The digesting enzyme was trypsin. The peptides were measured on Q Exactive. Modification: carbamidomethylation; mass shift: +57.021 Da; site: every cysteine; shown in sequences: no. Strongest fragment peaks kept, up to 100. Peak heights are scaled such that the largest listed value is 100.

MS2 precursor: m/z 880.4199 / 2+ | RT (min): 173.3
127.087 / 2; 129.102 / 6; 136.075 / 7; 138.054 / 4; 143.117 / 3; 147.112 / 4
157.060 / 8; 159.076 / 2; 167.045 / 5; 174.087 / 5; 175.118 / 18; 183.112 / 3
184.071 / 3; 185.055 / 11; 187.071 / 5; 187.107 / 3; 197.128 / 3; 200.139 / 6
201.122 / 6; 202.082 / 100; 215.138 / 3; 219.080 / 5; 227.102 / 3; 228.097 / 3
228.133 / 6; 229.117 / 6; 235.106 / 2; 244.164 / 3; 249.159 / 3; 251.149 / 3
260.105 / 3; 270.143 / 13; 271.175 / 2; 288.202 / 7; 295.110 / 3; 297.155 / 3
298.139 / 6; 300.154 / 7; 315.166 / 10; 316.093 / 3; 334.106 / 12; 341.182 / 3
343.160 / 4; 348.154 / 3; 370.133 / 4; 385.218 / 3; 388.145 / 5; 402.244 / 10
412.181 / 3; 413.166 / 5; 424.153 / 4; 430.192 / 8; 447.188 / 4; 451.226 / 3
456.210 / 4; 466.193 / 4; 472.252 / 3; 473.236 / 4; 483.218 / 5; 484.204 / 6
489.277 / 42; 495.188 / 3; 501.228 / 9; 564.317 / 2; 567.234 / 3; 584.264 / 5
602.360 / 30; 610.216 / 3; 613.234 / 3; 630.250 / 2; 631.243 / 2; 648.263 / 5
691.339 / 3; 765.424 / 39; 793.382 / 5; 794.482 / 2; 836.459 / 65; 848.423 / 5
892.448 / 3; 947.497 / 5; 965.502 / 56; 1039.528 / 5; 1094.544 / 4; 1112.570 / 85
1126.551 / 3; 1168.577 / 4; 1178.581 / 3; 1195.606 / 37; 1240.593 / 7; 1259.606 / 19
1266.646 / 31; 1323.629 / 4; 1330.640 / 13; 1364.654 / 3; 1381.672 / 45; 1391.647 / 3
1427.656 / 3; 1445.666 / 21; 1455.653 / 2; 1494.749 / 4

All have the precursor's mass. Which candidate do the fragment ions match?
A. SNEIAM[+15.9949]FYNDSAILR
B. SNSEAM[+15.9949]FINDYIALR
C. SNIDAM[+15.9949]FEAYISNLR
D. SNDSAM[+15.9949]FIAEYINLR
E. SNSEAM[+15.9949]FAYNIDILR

Answer: C
Looking at matched b and y ions, we get 3 for A, 4 for B, 17 for C, 4 for D and 4 for E.

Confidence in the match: secure
Ion assignments: 136.075 Y immonium, 159.076 internal DA-CO, 174.087 a2, 175.118 y1, 183.112 internal IS-H2O, 184.071 b2-H2O, 185.055 b2-NH3, 187.071 internal DA, 200.139 internal NI-CO, 201.122 internal IS, 202.082 b2, 219.080 internal AM[+15.9949], 228.133 internal NI, 229.117 internal ID, 235.106 internal AY, 271.175 y2-NH3, 288.202 y2, 295.110 internal M[+15.9949]F, 297.155 b3-H2O, 298.139 b3-NH3, 300.154 internal IDA, 315.166 b3, 334.106 internal DAM[+15.9949], 343.160 internal NID, 348.154 internal FEA, 385.218 y3-NH3, 402.244 y3, 412.181 b4-H2O, 413.166 b4-NH3, 424.153 internal M[+15.9949]FE, 430.192 b4, 447.188 internal IDAM[+15.9949], 472.252 y4-NH3, 473.236 a5, 483.218 b5-H2O, 484.204 b5-NH3, 489.277 y4, 495.188 internal AM[+15.9949]FE, 501.228 b5, 584.264 b6-CH4SO, 602.360 y5, 630.250 b6-H2O, 631.243 b6-NH3, 648.263 b6, 765.424 y6, 836.459 y7, 848.423 parent-CH4SO²⁺, 947.497 y8-H2O, 965.502 y8, 1112.570 y9, 1195.606 y10-CH4SO, 1259.606 y10, 1266.646 y11-CH4SO, 1330.640 y11, 1381.672 y12-CH4SO, 1427.656 y12-H2O, 1445.666 y12, 1494.749 y13-CH4SO